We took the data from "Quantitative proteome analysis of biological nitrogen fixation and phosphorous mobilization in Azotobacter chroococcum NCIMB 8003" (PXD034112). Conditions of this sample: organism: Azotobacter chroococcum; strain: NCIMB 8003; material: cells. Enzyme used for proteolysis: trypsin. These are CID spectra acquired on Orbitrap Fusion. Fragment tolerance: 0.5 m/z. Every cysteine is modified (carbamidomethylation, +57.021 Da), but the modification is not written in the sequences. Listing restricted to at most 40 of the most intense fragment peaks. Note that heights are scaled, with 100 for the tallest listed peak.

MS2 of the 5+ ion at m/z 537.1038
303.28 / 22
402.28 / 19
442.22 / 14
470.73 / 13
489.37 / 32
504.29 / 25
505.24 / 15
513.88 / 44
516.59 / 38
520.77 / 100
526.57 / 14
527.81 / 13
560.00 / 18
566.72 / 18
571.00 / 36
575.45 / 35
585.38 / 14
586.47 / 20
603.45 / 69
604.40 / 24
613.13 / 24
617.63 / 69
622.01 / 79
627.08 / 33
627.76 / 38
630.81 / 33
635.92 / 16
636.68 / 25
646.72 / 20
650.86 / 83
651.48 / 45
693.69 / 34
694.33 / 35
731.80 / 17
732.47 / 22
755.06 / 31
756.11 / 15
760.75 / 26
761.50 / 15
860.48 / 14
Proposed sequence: VVADHKLTAHVPLHFVNAENSVGVK
Probability correct: 90%
Modified residues: none
Formula: C121H193N35O34
Monoisotopic mass: 2680.4449 Da
Mass error: +14.0 ppm
Matched intensity: 26%
Bond coverage: 4 of 24
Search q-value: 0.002
Precursor neutral mass: 2680.483 Da
What each peak is: {"650.86": "y12++ or b18+++", "603.45": "y6", "489.37": "y5", "504.29": "b5-H2O", "604.40": "y6 13C", "303.28": "y3", "732.47": "y7", "586.47": "b11++ or y6-NH3", "402.28": "y4 or y8++", "585.38": "y6-H2O"}